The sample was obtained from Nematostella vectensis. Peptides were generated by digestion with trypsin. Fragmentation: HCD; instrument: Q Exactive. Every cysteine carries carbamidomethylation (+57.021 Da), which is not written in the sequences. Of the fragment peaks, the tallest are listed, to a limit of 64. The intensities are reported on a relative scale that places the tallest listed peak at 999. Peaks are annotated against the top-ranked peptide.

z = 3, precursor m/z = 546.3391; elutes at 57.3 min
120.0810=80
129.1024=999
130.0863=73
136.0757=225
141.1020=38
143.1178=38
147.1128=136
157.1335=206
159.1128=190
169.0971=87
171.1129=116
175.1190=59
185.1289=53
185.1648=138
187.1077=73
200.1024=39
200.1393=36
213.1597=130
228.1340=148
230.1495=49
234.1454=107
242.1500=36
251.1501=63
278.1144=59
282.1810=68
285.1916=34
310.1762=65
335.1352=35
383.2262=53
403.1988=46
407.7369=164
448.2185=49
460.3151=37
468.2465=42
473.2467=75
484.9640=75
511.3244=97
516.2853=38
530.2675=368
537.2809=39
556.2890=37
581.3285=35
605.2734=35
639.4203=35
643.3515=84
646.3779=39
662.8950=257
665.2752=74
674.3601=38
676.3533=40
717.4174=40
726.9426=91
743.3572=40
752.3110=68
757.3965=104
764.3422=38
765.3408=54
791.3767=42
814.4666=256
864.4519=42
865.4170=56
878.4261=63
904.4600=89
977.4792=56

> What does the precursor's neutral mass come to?
In daltons, 1635.995, from (m/z − 1.00728) × 3.

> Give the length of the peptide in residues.
Residue count: 16.

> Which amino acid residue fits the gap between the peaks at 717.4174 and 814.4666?
The spacing comes out at 97.0492. That corresponds to proline (P), residue mass 97.0528.

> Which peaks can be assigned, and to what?
129.1024 y1-H2O; 130.0863 y1-NH3; 147.1128 y1; 157.1335 a2; 185.1289 b2; 234.1454 y2; 282.1810 int. PAL; 383.2262 int. PALT; 407.7369 y8^2; 460.3151 y4; 468.2465 int. PAADL; 484.9640 y14^3; 511.3244 int. PALTK; 581.3285 int. PAADLI; 646.3779 y6; 662.8950 y13^2; 717.4174 y7; 726.9426 y14^2; 814.4666 y8

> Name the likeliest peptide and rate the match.
AIKPALTKPAADLISK
Assignment confidence: confident